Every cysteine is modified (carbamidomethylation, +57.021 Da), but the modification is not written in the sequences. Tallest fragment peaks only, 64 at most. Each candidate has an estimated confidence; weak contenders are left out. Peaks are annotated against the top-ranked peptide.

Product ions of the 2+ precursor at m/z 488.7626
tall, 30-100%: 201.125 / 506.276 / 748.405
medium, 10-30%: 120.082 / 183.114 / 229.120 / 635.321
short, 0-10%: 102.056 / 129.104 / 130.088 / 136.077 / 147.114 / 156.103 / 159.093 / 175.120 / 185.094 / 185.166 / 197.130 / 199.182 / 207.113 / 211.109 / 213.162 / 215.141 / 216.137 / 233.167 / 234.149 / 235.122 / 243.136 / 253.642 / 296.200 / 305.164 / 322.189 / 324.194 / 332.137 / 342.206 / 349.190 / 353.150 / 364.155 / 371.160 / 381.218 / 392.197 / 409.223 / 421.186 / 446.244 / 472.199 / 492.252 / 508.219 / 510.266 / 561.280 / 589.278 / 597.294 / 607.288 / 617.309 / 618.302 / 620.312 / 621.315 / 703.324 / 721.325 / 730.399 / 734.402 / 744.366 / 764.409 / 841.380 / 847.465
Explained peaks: y_1+ +R (175.120), y_2+ +F (322.189), y_3+ +S (409.223), y_4+ +P (506.276), y_4++ (253.642), y_5+ +E (635.321), y_6+ +L (748.405), b_2+ +Q[Deamidated]V (229.120), b_3+ +L (342.206), y_2-NH3+ (305.164), y_3-NH3+ (392.197), y_5-H2O+ (617.309), y_6-H2O+ (730.399), b_2-H2O+ (211.109), b_3-H2O+ (324.194), a_1+ (102.056), a_2+ (201.125), internal PS (185.094), internal VL-CO (185.166), internal VL (213.162), internal LE-CO (215.141), internal LE (243.136), immonium F (120.082)
Call: Q[Deamidated]VLEPSFR
Est. probability: 99%
Also possible: nothing close
Modifications: deamidation on Q1; Elemental formula: C44H69N11O14; Monoisotopic mass: 975.5025 Da; Mass error: +8.3 ppm; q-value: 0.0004; Protein match: Elongation factor 1-gamma (EEF1G, P26641); Position in protein: 174-181; Organism: Homo sapiens; Order taken from the database: Q1-V2

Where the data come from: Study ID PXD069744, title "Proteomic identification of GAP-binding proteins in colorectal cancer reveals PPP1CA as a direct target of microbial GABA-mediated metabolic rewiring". This one is from Homo sapiens. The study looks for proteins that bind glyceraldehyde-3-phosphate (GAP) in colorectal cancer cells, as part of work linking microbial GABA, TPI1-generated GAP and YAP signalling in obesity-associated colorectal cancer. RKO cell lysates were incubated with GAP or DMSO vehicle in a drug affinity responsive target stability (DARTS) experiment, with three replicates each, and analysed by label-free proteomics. Experimental condition: strain: RKO; material: cell lysate; health: colorectal cancer; treatment: glyceraldehyde 3-phosphate. Proteins were digested with trypsin. Fragmentation by HCD; spectra measured on Orbitrap Fusion Lumos.